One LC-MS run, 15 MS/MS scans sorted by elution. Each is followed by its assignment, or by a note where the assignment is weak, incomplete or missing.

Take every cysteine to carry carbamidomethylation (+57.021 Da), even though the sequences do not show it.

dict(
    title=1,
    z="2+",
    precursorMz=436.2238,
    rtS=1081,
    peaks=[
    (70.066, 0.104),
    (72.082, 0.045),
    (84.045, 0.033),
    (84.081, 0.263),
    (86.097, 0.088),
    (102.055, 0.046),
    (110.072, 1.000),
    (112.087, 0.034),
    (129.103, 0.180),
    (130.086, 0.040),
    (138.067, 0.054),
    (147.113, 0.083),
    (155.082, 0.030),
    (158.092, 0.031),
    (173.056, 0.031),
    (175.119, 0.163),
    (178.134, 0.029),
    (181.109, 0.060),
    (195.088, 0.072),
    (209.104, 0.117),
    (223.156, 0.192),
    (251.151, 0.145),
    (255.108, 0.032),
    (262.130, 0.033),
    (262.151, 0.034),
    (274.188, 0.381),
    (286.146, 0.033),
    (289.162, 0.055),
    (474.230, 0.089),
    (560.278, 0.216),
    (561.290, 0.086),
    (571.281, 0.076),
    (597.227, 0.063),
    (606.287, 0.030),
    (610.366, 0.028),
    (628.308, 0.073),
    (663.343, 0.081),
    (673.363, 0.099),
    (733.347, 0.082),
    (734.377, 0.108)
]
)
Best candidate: HKTSENR, 75%
Measured neutral mass: 870.433 Da
Annotated peaks: immonium H 110.072, immonium K-NH3 84.081, y1 175.119, y6 734.377, y2 289.162, immonium E 102.055, immonium R-NH3 112.087, immonium E-H2O 84.045, y1-NH3 158.092, y5 606.287

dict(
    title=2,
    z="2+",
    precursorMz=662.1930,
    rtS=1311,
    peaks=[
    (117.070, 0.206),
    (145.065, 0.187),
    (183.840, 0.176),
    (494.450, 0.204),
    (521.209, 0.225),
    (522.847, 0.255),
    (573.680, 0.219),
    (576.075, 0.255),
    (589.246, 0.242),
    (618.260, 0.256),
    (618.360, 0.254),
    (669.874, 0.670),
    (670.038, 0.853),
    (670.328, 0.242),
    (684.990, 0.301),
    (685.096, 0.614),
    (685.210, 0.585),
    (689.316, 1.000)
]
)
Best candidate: unidentified
Measured neutral mass: 1322.371 Da

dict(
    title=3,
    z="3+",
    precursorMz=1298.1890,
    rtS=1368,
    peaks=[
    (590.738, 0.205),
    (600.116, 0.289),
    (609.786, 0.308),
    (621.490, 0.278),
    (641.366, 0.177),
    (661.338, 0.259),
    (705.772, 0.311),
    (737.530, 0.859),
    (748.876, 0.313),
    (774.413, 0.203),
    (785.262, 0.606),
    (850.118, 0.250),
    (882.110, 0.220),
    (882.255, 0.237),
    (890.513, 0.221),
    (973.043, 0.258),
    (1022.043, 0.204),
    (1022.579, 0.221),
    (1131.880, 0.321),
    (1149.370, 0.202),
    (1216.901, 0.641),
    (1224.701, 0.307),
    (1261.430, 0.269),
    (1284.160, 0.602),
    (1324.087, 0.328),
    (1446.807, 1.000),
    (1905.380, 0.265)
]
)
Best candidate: no confident match
Measured neutral mass: 3891.545 Da

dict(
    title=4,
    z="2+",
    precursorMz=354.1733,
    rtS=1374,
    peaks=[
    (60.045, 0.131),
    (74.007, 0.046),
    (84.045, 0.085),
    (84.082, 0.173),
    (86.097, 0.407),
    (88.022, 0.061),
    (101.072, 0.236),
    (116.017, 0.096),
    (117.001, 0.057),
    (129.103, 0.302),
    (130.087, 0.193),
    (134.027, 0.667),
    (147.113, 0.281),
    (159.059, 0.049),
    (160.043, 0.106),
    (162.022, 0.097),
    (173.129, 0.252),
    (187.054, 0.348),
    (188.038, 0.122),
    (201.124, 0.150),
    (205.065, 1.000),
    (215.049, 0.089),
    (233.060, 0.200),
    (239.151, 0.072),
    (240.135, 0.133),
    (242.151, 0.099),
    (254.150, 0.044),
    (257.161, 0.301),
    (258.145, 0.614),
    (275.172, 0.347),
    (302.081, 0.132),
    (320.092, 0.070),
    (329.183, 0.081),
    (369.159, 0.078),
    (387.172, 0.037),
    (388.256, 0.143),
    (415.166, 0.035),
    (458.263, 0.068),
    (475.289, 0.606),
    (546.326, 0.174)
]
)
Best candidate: not identified
Measured neutral mass: 706.332 Da

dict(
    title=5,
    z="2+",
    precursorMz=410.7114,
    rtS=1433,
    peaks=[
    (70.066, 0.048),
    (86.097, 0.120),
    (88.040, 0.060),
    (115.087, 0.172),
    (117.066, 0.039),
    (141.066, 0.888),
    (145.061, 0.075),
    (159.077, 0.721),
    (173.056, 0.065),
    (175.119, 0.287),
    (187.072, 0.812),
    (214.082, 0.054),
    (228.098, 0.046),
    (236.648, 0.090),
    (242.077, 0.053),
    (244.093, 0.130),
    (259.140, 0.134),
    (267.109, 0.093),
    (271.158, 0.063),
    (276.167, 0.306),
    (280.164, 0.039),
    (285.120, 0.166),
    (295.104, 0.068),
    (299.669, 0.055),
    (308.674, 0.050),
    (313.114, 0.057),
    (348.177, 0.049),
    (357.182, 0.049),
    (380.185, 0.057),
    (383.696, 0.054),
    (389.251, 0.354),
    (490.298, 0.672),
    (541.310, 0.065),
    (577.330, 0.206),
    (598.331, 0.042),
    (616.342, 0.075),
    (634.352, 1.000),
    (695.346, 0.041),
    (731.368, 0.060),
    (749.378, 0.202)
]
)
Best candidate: none found
Measured neutral mass: 819.408 Da

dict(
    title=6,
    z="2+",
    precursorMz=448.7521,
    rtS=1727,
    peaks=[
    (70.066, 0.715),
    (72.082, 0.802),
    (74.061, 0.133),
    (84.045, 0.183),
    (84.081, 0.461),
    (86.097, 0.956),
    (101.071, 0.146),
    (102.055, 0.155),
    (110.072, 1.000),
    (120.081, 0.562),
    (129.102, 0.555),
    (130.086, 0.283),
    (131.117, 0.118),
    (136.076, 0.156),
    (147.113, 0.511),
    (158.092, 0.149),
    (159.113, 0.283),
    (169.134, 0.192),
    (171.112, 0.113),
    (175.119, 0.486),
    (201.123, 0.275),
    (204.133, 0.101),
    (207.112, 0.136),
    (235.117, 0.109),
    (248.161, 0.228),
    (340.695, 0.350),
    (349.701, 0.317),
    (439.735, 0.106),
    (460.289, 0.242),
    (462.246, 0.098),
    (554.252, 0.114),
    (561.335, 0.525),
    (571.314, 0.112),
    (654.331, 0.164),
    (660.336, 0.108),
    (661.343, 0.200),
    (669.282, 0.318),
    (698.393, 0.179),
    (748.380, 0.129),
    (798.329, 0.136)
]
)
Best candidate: TPHTATLR, 80%
Measured neutral mass: 895.490 Da
Annotated peaks: immonium H 110.072, immonium L/I 86.097, immonium P 70.066, y5 561.335, y1 175.119, y6-H2O++ 340.695, y6++ 349.701, y4 460.289, y6 698.393, y1-NH3 158.092, a1 74.061, a2 171.112, int PH 235.117

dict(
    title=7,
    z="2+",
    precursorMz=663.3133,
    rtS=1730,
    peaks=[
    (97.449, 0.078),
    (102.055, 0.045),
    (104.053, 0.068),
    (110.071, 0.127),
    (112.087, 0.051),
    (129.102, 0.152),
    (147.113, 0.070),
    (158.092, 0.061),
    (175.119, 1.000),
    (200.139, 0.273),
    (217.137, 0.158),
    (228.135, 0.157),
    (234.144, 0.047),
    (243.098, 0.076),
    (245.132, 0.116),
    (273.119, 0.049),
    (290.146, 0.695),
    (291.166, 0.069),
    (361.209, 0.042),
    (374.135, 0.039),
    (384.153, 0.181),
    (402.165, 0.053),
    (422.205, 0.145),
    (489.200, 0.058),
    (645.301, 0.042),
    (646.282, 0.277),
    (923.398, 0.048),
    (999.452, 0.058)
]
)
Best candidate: no peptide assigned
Measured neutral mass: 1324.612 Da

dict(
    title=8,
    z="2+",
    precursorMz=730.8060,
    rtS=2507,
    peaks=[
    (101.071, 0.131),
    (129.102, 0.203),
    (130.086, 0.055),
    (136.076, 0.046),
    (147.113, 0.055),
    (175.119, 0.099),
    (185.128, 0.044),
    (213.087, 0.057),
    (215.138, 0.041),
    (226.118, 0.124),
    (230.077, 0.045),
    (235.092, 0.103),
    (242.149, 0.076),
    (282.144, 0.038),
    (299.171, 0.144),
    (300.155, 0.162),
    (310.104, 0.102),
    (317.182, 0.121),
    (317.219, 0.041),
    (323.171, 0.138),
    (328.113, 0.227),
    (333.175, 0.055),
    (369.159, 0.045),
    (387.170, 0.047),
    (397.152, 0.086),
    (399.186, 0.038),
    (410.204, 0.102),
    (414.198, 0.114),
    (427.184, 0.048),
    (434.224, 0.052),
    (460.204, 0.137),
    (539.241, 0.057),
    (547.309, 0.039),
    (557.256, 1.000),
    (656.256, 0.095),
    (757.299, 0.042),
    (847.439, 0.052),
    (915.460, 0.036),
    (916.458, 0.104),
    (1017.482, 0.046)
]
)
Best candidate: none found
Measured neutral mass: 1459.597 Da

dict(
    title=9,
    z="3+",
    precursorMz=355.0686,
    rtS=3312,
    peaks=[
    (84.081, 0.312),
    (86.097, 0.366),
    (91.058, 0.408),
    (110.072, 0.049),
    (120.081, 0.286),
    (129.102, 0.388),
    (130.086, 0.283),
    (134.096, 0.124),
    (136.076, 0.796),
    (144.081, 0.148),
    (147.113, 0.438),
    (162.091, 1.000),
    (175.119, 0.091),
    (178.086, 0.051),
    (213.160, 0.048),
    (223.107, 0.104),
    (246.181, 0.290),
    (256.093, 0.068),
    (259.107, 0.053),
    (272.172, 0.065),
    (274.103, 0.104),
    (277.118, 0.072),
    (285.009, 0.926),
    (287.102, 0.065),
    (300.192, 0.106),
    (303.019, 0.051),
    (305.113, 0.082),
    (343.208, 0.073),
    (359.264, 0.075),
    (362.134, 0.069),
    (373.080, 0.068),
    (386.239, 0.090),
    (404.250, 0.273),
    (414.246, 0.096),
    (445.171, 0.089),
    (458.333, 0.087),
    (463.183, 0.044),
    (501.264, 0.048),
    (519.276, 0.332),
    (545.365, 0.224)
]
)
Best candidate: unknown
Measured neutral mass: 1062.184 Da

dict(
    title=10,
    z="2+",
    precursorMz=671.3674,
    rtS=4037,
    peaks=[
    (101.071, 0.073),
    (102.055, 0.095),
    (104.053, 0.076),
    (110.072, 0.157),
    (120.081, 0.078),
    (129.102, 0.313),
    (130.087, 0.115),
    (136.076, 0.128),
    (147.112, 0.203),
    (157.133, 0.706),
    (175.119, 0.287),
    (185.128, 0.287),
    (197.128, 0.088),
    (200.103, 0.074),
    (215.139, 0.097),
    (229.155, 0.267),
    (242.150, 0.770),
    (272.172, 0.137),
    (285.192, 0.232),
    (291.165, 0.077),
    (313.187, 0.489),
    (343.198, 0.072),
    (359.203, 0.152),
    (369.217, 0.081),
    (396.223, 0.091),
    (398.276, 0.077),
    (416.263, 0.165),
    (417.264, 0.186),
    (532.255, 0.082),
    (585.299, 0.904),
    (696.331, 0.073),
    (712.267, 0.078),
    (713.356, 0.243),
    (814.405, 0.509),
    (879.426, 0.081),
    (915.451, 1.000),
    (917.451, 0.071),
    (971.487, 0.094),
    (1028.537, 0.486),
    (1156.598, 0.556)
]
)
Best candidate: unassigned
Measured neutral mass: 1340.720 Da

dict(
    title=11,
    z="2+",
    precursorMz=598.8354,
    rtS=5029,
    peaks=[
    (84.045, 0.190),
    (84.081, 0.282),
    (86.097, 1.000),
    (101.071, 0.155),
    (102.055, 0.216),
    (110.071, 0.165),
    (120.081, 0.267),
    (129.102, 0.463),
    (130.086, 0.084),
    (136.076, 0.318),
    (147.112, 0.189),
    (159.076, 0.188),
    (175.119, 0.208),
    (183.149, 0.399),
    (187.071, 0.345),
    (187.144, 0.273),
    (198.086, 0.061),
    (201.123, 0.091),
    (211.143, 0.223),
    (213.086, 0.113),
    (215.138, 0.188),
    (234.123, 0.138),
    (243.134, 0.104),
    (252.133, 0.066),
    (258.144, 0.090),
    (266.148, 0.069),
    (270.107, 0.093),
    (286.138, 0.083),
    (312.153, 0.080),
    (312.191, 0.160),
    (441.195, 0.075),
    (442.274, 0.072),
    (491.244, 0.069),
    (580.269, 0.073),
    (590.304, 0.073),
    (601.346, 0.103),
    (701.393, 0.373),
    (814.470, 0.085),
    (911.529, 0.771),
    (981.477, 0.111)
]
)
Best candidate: no reliable match
Measured neutral mass: 1195.656 Da

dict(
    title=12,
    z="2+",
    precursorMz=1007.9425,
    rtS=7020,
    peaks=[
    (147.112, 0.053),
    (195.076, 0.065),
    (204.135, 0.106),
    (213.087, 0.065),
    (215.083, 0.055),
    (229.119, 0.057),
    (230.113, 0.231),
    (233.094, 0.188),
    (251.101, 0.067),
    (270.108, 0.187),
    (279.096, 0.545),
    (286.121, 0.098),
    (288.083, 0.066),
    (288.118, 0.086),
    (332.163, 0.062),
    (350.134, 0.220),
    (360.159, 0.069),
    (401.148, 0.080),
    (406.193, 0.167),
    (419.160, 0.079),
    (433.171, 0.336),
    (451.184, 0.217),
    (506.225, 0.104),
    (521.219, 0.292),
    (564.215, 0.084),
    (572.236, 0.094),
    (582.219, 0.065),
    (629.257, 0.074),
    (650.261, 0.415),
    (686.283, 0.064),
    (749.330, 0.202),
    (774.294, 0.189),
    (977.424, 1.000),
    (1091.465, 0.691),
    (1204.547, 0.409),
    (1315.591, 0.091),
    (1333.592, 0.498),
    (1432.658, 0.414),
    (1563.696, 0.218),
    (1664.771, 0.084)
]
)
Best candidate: unassigned
Measured neutral mass: 2013.870 Da
A peptide near this m/z would explain some peaks: YDATMVEINPMVEDSDGK, 2+, precursor 1007.44. Ions: y1 147.112, y2 204.135, b2 279.096, b3 350.134, y4 406.193, b4 451.184, y5 521.219, b5 582.219, y6 650.261, y7 749.330, y9 977.424, y10 1091.465, y11 1204.547, y12 1333.592, y13 1432.658, y14 1563.696

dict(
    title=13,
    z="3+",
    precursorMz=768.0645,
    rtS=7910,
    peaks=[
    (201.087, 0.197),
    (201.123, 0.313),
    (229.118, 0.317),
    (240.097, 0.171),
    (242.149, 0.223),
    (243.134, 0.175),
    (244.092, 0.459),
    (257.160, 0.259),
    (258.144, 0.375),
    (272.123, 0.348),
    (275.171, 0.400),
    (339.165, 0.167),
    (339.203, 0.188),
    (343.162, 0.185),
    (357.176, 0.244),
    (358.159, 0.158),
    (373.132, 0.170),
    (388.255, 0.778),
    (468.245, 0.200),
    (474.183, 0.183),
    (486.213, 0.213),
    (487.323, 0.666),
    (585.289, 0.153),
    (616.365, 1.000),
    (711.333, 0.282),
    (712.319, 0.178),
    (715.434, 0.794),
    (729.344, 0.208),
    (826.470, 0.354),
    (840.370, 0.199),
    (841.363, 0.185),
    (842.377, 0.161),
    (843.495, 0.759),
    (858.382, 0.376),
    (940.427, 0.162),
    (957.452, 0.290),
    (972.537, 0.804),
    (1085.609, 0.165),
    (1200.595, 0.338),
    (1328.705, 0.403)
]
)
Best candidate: not identified
Measured neutral mass: 2301.172 Da

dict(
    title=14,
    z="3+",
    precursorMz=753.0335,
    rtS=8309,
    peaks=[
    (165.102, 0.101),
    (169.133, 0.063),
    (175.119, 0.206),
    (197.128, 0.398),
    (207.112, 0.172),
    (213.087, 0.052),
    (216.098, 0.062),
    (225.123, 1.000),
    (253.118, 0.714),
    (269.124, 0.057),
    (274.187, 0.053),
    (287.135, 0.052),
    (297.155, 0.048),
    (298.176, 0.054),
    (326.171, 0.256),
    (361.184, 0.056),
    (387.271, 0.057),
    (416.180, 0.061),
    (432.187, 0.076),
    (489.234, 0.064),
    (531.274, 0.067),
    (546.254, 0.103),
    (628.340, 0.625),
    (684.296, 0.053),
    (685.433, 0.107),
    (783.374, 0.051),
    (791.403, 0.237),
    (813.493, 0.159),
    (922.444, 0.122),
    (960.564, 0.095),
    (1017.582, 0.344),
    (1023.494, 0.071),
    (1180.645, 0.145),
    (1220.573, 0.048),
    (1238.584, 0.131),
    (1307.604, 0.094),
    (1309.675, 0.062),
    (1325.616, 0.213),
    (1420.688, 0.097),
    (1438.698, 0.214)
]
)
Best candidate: not identified
Measured neutral mass: 2256.079 Da

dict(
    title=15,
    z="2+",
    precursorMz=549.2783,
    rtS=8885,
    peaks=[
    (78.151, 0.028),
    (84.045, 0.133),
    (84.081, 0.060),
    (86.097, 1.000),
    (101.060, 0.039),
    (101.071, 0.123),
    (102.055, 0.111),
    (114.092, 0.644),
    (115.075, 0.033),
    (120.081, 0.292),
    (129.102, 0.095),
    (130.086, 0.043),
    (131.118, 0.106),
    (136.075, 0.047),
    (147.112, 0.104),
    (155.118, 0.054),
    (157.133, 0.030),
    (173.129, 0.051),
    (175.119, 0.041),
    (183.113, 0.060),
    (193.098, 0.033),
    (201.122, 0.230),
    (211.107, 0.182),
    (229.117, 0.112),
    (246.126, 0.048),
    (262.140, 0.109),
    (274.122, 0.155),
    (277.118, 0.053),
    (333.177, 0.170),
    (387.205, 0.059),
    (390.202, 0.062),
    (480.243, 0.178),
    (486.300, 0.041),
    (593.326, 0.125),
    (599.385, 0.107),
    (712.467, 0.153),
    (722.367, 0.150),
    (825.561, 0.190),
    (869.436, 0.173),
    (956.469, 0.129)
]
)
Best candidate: unassigned
Measured neutral mass: 1096.542 Da
A peptide near this m/z would explain some peaks: LCLLLTLPR, 2+, precursor 549.84. Ions: y1 175.119, b2 274.122, b3 387.205, y4 486.300, y5 599.385, y6 712.467, y7 825.561

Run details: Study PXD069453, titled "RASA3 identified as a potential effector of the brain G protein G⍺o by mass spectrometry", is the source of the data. Sampled organism(s): Mus musculus. The study asks whether activated Gαo directly binds effector proteins in the brain. Gαo complexes were immunopurified from mouse brain lysates pretreated with GDP or GTPγS, with control IgG immunoprecipitations as negative controls, in triplicate, and analysed by LC-MS/MS to find proteins enriched with active Gαo. The sample: material: whole brain lysate immunoprecipitate; treatment: anti-Gαo IP, GDP; dose: 100 µM nucleotide; extract: gel plug in-gel tryptic digest. Enzyme used for proteolysis: trypsin. The mass spectrometer used for acquisition was Q Exactive Plus.